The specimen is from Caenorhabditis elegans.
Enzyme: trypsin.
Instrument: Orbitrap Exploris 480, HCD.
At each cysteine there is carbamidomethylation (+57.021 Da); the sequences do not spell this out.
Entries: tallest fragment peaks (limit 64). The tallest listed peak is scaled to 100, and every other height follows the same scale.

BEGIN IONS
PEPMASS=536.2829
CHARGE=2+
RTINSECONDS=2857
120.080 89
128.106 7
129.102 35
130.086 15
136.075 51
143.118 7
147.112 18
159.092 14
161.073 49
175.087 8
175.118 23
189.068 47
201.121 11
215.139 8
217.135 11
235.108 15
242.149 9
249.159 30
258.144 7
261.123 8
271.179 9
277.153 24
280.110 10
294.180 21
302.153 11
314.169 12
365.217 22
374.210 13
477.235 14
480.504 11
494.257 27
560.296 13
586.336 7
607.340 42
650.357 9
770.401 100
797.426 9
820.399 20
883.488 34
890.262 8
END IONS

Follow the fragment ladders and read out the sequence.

With m/z 536.2829 and charge 2+, the precursor has a neutral mass of 1070.551 Da.

Reading from the C-terminal end, the y series starts at water plus a proton (19.018):
y1 147.112: +128.094 = K
y2 294.180: +147.068 = F
y3 365.217: +71.037 = A
y4 494.257: +129.040 = E
y5 607.340: +113.083 = L/I
y6 770.401: +163.061 = Y
y7 883.488: +113.087 = L/I
From: last y ion; to: whole peptide (MH+); difference: 188.07 = possibly G + M, or S + T (order not shown)

b series (read from the N-terminus; start 1.007, a proton):
b2 189.068: +188.061 = possibly G + M, or S + T (order not shown)
b3 302.153: +113.085 = L/I

These singly charged ions give only part of the sequence: (188.061 Da)LYLEAFK. I and L are not distinguished.

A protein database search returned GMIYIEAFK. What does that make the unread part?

GM weighs 188.062, for the gap of 188.061.
The peptide's calculated mass is 1070.547 Da.

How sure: 99%
Ions assigned: imm F = 120.080, y1-H2O = 129.102, y1-NH3 = 130.086, imm Y = 136.075, y1 = 147.112, a2 = 161.073, b2 = 189.068, y2-NH3 = 277.153, y2 = 294.180, b3 = 302.153, int(IEA) = 314.169, y3 = 365.217, y4-NH3 = 477.235, y4 = 494.257, b5-H2O = 560.296, y5 = 607.340, y6 = 770.401, y7 = 883.488